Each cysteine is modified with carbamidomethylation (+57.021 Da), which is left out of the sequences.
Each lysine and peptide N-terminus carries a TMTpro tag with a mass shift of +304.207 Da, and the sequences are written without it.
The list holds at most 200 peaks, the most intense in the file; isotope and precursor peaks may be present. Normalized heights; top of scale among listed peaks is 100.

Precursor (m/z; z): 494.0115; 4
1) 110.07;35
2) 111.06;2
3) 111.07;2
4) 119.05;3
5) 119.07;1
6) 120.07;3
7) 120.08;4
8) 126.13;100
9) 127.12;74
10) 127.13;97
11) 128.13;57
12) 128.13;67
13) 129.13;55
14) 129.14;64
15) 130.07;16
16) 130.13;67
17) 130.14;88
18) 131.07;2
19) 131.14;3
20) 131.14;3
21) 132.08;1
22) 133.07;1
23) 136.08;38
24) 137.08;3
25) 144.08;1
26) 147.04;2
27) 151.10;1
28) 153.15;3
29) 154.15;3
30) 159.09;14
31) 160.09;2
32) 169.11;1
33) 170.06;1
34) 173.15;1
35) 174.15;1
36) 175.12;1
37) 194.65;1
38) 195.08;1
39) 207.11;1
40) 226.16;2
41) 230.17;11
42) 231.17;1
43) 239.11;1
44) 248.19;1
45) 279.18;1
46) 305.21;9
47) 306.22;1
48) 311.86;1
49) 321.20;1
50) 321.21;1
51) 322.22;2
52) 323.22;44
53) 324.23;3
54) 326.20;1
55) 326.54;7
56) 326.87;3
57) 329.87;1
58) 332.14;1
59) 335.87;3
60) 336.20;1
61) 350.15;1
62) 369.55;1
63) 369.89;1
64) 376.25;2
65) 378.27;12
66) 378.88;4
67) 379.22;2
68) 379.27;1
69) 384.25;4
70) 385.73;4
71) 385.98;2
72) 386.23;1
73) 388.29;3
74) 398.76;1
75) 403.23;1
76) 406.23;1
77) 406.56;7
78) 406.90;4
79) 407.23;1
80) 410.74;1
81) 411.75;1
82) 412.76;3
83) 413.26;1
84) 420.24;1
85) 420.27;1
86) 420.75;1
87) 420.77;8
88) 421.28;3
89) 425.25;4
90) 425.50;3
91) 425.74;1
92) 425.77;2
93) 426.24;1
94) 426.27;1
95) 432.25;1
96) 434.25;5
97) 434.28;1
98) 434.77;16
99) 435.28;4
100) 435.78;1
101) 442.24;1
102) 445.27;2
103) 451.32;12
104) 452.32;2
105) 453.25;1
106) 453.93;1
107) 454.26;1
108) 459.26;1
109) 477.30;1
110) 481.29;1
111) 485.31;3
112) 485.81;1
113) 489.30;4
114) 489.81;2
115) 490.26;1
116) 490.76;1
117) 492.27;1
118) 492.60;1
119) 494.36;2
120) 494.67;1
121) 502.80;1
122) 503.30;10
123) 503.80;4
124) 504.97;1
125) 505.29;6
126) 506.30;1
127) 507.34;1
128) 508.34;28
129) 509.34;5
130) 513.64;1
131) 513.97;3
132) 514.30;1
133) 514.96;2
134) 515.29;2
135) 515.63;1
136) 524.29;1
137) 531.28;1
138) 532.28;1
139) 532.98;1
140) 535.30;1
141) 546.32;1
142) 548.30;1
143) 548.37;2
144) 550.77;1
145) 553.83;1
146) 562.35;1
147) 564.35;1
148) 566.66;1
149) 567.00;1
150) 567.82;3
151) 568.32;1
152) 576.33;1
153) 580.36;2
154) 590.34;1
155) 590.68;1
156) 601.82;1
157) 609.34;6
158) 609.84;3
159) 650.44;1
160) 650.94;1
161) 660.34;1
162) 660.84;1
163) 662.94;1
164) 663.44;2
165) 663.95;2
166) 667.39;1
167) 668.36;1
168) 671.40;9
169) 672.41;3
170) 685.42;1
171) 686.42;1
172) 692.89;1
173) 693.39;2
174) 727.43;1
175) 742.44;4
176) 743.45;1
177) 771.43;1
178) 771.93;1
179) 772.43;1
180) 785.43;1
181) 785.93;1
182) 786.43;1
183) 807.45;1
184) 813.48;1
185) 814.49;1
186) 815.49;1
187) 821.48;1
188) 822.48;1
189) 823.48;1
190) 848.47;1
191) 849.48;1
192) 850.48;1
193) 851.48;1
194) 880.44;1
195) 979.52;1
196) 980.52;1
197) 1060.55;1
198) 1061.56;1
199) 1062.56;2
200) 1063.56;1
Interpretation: EAYPDHTQFEK (fairly confident)
Mods: only the fixed ones | Calculated mass: 1972.0187 Da | Mass error: -0.9 ppm | Explained intensity: 66% | Bond coverage: 7 of 10 | Organism: Homo sapiens | Observed mass: 1972.017 Da
Assignments:
* 451.32 = y(1)
* 226.16 = y(1)++
* 580.36 = y(2)
* 727.43 = y(3)
* 434.25 = b(1)
* 505.29 = b(2)
* 668.36 = b(3)
* 880.44 = b(5)
* 562.35 = y(2)-H2O
* 550.77 = b(7)-H2O++
* 477.30 = a(2)
* 350.15 = internal-PDH
* 110.07 = imm. H
* 120.08 = imm. F
* 136.08 = imm. Y
* 305.21 = tag ion
* 126.13 = reporter
* 127.12 = reporter
* 127.13 = reporter
* 128.13 = reporter
* 128.13 = reporter
* 129.13 = reporter
* 129.14 = reporter
* 130.13 = reporter
* 130.14 = reporter
* 131.14 = reporter
* 131.14 = reporter
* 111.07 = imm. H isotope
* 137.08 = imm. Y isotope
* 306.22 = tag ion isotope
* 452.32 = y(1) isotope
* 506.30 = b(2) isotope

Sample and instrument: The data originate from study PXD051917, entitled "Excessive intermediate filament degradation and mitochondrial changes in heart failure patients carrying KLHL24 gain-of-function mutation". This one is from Homo sapiens. Protease used: trypsin. Note that the data were acquired on Orbitrap Exploris 480 with HCD fragmentation.